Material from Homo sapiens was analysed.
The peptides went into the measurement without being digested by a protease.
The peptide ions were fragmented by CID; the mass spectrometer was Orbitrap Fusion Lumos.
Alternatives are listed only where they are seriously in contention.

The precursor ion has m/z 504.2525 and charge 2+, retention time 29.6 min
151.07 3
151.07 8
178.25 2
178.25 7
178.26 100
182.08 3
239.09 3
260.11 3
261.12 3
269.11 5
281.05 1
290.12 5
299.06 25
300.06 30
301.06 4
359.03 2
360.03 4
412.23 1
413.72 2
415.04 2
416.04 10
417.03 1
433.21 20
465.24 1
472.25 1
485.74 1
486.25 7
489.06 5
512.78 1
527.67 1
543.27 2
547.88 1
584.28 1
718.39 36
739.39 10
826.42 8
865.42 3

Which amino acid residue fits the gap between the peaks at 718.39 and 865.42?
Observed difference: 147.03. Matching residue: methionine (M) with oxidation. Residue mass: 147.04.

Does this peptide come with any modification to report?
Affirmative: oxidation on M3.

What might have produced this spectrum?
AAM(ox)PRPVSY 99%

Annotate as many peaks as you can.
182.08 (y1); 269.11 (y2); 290.12 (b3); 413.72 (b8++); 433.21 (y7++); 465.24 (y4); 472.25 (prec-CH4SO++); 543.27 (b5); 718.39 (y6); 739.39 (b7); 826.42 (b8); 865.42 (y7)

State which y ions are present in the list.
y1, y2, y4, y6 and y7.